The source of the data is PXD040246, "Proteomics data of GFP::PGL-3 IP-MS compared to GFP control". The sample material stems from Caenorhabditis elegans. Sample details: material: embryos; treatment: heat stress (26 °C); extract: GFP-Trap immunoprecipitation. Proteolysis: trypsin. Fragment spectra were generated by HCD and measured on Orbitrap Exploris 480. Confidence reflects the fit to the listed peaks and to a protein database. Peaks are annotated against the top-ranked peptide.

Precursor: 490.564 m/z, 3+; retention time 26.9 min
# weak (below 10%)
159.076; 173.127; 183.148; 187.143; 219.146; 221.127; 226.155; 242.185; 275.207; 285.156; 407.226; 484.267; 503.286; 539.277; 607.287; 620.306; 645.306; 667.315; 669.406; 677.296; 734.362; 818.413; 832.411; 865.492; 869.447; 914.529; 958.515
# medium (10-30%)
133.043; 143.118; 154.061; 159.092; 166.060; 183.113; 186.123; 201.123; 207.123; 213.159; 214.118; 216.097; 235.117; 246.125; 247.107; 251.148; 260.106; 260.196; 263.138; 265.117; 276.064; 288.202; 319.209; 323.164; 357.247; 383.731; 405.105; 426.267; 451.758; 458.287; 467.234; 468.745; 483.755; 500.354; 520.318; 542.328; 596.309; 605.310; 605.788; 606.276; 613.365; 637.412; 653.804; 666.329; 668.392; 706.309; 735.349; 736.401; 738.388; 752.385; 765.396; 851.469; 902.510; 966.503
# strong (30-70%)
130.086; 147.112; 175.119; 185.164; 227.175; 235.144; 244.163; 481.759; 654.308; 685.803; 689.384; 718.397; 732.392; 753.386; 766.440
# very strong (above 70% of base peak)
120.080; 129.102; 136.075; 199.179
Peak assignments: 147.112 y1 +K, 260.196 y2 +I, 407.226 y3 +M[Oxidation], 520.318 y4 +L, 732.392 y6 +PD, 869.447 y7 +H, 966.503 y8 +P, 483.755 y8^2, 605.788 y10^2 +DE, 685.803 y11^2 +C[Carbamidomethyl], 260.106 b2 +VC[Carbamidomethyl], 129.102 y1-18, 130.086 y1-17, 242.185 y2-18, 503.286 y4-17, 668.392 y6-64, 902.510 y8-64, 451.758 y8-64^2, 653.804 y11-64^2, 677.296 y11-17^2, 133.043 immonium C(cam)
Leading candidate: VC[Carbamidomethyl]DEPHPDLM[Oxidation]IK
Conf.: 0.99
PTMs: carbamidomethylation on C2 and oxidation on M10; Molecular formula: C62H100N16O21S2; Calculated mass: 1468.6690 Da; Share of listed intensity explained: 25%; Bonds covered: 9 of 11; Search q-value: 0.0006; Protein: Replication factor C subunit 2 (rfc-2, O44175); Residues: 228-239; Taxon: Caenorhabditis elegans